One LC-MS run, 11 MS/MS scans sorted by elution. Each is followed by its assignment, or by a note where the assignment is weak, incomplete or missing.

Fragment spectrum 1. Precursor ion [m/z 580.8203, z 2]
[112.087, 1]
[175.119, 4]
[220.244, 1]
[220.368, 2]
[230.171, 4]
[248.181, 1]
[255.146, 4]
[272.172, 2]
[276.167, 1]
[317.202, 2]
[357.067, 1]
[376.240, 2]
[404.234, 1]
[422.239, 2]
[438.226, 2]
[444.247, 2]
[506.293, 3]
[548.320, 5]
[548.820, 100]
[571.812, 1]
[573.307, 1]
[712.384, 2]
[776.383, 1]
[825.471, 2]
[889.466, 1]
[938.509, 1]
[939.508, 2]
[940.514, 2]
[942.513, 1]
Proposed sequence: [TMT6plex]-SSPM[Oxidation]QIPR
Confidence in the match: very likely, 85%
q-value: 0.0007 | Protein: Large ribosomal subunit protein uL5 (rplE, A0A6P1ZE47)
Fragment matches: {"112.087": "immonium R-NH3", "175.119": "y1", "230.171": "tag ion", "255.146": "y2-NH3", "272.172": "y2", "317.202": "b1", "376.240": "a2", "404.234": "b2", "548.820": "prec-CH4SO++", "571.812": "prec-H2O++", "712.384": "b5-CH4SO", "776.383": "b5", "825.471": "b6-CH4SO", "889.466": "b6"}

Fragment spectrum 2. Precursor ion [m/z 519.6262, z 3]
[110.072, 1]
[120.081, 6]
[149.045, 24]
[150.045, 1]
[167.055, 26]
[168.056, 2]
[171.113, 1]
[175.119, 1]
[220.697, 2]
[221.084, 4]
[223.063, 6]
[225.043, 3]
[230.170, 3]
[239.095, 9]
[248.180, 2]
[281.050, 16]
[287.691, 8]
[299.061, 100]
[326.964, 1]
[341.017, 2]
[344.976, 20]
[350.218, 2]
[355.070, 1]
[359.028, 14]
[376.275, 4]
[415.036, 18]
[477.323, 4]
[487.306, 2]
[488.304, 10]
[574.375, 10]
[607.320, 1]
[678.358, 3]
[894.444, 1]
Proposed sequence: VLHAGEAFSAPTK[TMT6plex]
Confidence in the match: very likely, 90%
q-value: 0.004 | Protein: Acetate kinase (ackA, A0A6P1ZHA9)
Fragment matches: {"110.072": "immonium H", "120.081": "immonium F", "230.170": "tag ion", "287.691": "y3++", "350.218": "b3", "376.275": "y1", "477.323": "y2", "574.375": "y3", "607.320": "b6", "678.358": "b7", "894.444": "b9-H2O"}

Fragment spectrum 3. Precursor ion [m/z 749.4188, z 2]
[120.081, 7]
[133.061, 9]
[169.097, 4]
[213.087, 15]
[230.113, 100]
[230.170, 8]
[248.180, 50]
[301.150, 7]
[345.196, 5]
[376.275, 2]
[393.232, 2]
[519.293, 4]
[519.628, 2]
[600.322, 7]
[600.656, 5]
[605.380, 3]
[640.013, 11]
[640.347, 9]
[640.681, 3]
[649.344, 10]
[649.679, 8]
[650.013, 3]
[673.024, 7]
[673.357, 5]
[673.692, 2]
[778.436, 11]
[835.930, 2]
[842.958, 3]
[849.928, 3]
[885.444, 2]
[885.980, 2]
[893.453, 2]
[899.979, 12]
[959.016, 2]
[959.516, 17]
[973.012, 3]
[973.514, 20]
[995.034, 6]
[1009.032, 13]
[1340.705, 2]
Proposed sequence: [TMT6plex]-YQGLSDTQK[TMT6plex]
Confidence in the match: toss-up, 40%
Fragment matches: {"230.170": "tag ion", "376.275": "y1", "393.232": "b1", "605.380": "y3", "778.436": "b5", "893.453": "b6"}

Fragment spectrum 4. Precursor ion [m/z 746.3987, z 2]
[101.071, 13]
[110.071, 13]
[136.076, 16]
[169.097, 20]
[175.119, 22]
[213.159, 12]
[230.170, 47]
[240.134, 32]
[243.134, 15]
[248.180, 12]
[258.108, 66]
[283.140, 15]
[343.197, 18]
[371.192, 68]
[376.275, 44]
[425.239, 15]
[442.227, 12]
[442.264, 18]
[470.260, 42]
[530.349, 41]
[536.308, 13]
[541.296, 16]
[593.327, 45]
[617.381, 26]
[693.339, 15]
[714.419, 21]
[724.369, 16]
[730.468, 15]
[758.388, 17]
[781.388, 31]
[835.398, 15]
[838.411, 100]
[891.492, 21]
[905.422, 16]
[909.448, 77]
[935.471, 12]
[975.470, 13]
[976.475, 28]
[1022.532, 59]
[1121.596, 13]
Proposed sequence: GAELVIAGGMGC[Carbamidomethyl]K[TMT6plex]
Confidence in the match: near certain, 99%
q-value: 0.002 | Protein: Iron-sulfur cluster carrier protein (DQK91_17290, A0A6P1ZEL3)
Fragment matches: {"101.071": "a2", "213.159": "int. LV", "230.170": "tag ion", "243.134": "int. EL", "258.108": "b3", "343.197": "a4", "371.192": "b4", "376.275": "y1", "442.264": "a5", "470.260": "b5", "536.308": "y2", "593.327": "y3", "724.369": "y4", "781.388": "y5", "838.411": "y6", "909.448": "y7", "1022.532": "y8", "1121.596": "y9"}

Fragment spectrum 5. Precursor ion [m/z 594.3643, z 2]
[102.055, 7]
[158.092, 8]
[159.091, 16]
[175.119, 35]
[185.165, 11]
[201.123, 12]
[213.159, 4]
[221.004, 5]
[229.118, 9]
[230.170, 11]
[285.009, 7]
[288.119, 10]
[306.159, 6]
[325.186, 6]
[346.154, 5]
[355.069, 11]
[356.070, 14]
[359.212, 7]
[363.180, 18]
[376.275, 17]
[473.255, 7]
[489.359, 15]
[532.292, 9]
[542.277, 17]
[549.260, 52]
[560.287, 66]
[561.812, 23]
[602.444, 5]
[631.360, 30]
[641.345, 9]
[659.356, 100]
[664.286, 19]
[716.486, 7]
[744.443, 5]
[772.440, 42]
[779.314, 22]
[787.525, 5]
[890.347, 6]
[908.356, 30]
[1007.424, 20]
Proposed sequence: TGELANLLK[TMT6plex]
Confidence in the match: very likely, 90%
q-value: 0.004
Fragment matches: {"102.055": "immonium E", "230.170": "tag ion", "288.119": "b3", "376.275": "y1", "489.359": "y2", "602.444": "y3", "716.486": "y4", "787.525": "y5"}

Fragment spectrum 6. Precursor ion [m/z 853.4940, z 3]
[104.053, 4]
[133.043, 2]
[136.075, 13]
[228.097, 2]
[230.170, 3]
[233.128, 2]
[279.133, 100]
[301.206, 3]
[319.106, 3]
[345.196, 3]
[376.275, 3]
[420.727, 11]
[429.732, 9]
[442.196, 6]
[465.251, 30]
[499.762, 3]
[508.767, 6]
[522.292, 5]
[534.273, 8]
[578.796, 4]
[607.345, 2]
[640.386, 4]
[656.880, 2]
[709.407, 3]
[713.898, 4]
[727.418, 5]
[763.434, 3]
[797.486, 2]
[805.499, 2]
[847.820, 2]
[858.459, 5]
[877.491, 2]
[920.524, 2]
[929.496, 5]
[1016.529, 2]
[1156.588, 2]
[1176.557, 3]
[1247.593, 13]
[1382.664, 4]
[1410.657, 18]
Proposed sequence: [TMT6plex]-N[Deamidated]EK[TMT6plex]PDAVVNVLDTSQLK[TMT6plex]
Confidence in the match: very likely, 90%
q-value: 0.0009 | Protein: Ferrous iron transport protein B (feoB, A0ABX6NLI3)
Fragment matches: {"230.170": "tag ion", "345.196": "b1", "376.275": "y1", "522.292": "b5++", "607.345": "b7++", "656.880": "b8++", "713.898": "b9++", "763.434": "b10++", "805.499": "y5", "847.820": "prec-NH3+++", "877.491": "b12++", "920.524": "y6"}

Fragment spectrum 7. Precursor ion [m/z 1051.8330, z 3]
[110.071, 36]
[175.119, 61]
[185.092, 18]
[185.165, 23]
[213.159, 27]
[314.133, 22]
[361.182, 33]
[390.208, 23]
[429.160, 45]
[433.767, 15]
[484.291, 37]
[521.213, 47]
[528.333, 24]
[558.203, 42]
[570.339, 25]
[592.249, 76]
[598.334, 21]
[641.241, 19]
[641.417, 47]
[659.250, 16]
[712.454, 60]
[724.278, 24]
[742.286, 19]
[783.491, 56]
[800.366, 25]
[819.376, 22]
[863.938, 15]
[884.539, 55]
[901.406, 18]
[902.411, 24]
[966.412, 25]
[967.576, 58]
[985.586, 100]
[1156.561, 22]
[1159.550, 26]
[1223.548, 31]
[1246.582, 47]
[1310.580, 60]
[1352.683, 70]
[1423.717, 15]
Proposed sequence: LVFTHPFEAGHTM[Oxidation]DMAPVEEFYVVSQR
Confidence in the match: very likely, 85%
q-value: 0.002 | Protein: DUF4198 domain-containing protein (DQK91_18590, A0A6P1ZCS2)
Fragment matches: {"110.071": "immonium H", "175.119": "y1", "185.165": "a2", "213.159": "b2", "390.208": "y3", "570.339": "y5-H2O", "598.334": "b5", "800.366": "b14++", "901.406": "b16++", "1156.561": "y9", "1352.683": "y11", "1423.717": "y12"}

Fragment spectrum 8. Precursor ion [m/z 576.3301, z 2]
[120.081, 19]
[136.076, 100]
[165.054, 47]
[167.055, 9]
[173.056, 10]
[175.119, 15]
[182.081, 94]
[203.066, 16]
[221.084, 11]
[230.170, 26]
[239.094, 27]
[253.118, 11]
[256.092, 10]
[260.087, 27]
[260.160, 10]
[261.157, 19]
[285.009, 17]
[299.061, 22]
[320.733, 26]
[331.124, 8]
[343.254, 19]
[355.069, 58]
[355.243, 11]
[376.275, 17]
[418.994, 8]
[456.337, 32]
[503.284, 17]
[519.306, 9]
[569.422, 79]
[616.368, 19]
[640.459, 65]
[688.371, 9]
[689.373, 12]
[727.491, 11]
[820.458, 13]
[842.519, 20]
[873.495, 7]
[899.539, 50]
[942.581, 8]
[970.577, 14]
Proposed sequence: [TMT6plex]-ILLASDGAY
Confidence in the match: near certain, 99%
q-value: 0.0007 | Protein: PPM-type phosphatase domain-containing protein (E8L03_11380, A0ABX6NHG9)
Fragment matches: {"136.076": "immonium Y", "173.056": "int. DG", "182.081": "y1", "203.066": "int. SD", "230.170": "tag ion", "253.118": "y2", "260.087": "int. SDG", "331.124": "int. ASDG", "343.254": "b1", "456.337": "b2", "569.422": "b3", "640.459": "b4", "727.491": "b5", "842.519": "b6", "899.539": "b7", "942.581": "a8", "970.577": "b8"}

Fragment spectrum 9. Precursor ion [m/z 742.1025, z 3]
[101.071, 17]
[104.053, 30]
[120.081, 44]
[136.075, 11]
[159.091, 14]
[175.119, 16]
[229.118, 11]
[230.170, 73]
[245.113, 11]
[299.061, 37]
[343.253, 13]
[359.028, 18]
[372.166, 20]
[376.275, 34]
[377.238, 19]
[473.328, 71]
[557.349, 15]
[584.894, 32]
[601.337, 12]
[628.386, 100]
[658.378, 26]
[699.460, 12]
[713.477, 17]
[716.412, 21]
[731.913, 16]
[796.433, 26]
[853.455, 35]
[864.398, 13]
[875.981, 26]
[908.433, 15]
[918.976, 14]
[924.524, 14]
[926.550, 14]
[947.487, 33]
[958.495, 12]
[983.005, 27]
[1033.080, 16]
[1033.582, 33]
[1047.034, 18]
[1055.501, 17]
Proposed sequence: [TMT6plex]-FWESEFPQLK[TMT6plex]PK[TMT6plex] via the M+1 peak
Confidence in the match: toss-up, 60%
Fragment matches: {"101.071": "immonium Q", "120.081": "immonium F", "159.091": "immonium W", "230.170": "tag ion", "376.275": "y1", "377.238": "b1", "473.328": "y2", "584.894": "y6++", "875.981": "b10++", "908.433": "b5", "1055.501": "b6"}

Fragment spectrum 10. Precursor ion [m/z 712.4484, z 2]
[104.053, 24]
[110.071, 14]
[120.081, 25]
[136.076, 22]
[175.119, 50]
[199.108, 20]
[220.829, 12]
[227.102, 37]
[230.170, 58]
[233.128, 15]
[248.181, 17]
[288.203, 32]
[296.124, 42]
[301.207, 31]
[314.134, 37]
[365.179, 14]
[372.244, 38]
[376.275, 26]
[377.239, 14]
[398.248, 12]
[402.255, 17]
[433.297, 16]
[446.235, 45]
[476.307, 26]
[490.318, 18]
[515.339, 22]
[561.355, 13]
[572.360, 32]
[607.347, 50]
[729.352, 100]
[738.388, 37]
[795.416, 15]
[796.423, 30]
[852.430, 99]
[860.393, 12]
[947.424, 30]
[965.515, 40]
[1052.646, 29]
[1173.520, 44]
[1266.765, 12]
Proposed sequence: [TMT6plex]-AAPLAAAIVELR
Confidence in the match: toss-up, 55%
Fragment matches: {"175.119": "y1", "230.170": "tag ion", "288.203": "y2", "301.207": "b1", "372.244": "b2", "1052.646": "y10"}

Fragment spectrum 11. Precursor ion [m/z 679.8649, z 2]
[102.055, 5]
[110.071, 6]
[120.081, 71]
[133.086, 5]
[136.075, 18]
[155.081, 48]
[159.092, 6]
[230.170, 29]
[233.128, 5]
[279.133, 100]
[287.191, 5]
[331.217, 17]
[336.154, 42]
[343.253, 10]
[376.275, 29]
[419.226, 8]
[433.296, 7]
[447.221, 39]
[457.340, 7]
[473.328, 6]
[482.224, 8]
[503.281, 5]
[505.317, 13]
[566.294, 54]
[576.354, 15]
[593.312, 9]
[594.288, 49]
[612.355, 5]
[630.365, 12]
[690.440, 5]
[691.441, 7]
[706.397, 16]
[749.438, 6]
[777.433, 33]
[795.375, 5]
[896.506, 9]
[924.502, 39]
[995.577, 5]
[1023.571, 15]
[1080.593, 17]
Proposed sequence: [TMT6plex]-TPTTFFVGPY
Confidence in the match: near certain, 99%
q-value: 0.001 | Protein: Heterodisulfide reductase subunit E (DQK91_02320, A0A6P1ZQN0)
Fragment matches: {"120.081": "immonium F", "136.075": "immonium Y", "155.081": "int. GP", "230.170": "tag ion", "279.133": "y2", "331.217": "b1", "336.154": "y3", "447.221": "int. PTTF", "594.288": "int. PTTFF", "612.355": "b4-H2O", "630.365": "b4", "749.438": "a5", "777.433": "b5", "896.506": "a6", "924.502": "b6", "995.577": "a7", "1023.571": "b7", "1080.593": "b8"}

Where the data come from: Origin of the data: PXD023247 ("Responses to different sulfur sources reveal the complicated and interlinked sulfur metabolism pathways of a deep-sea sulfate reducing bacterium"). Origin (species): Oceanidesulfovibrio marinus. Sample details: run type: fraction series; strain: CS1; material: cells. Digestion enzyme: trypsin. MS/MS on Q Exactive Plus, fragmentation by HCD.